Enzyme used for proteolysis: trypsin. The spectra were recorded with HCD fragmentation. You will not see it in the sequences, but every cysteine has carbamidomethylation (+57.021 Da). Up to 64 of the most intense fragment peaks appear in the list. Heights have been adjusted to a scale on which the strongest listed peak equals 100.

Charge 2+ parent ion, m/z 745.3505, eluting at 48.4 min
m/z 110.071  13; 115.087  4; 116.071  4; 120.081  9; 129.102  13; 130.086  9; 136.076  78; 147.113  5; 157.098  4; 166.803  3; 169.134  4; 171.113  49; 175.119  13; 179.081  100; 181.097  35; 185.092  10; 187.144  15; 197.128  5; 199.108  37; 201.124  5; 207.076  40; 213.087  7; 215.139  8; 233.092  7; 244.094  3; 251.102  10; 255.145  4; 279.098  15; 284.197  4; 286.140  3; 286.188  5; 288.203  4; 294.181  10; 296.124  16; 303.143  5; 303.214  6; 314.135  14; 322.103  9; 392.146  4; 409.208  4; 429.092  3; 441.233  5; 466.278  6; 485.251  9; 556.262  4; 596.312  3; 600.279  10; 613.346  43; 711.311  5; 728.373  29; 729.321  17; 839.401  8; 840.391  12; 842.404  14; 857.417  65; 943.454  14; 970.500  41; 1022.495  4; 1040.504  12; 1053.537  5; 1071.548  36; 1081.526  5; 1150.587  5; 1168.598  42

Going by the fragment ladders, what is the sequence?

The precursor sits at m/z 745.3505 with charge 2+, so the neutral mass is 1488.686 Da.

The y ladder begins at 19.018 (water plus a proton) and is read from the C-terminus:
y1 147.113: +128.095 = K
y2 303.214: +156.101 = R
y3 466.278: +163.064 = Y
y4 613.346: +147.068 = F
y5 728.373: +115.027 = D
y6 857.417: +129.044 = E
y7 970.500: +113.083 = L/I
y8 1071.548: +101.048 = T
y9 1168.598: +97.050 = P
Spacing between the final y ion and MH+: 321.10 = residues left unassigned

Beginning at a proton (1.007), read the b ions from the N-terminus:
b1 207.076: +206.069 = Y with the terminal +43.01
b2 322.103: +115.027 = D

The matched sequence, (carb)-YDPTIEDFYRK, has a theoretical mass of 1488.689 Da. The steps do not tell L from I, so the letters chosen there are not shown by the ladders.

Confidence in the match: very strong, 99%
Fragment matches: 179.081 (a1) | 136.076 (imm Y) | 857.417 (y6) | 171.113 (int PT-CO) | 613.346 (y4) | 1168.598 (y9) | 970.500 (y7) | 207.076 (b1) | 199.108 (int PT) | 1071.548 (y8) | 181.097 (int PT-H2O) | 728.373 (y5) | 296.124 (int DPT-H2O) | 187.144 (int TI-CO) | 314.135 (int DPT) | 129.102 (y1-H2O) | 840.391 (y6-NH3) | 185.092 (int DP-CO) | 322.103 (b2) | 120.081 (imm F) | 130.086 (y1-NH3) | 839.401 (y6-H2O) | 215.139 (int TI) | 213.087 (int DP) | 303.214 (y2) | 466.278 (y3) | 147.113 (y1) | 197.128 (int TI-H2O) | 286.188 (y2-NH3) | 1053.537 (y8-H2O) | 1150.587 (y9-H2O) | 441.233 (int PTIE) | 556.262 (int PTIED) | 392.146 (int EDF)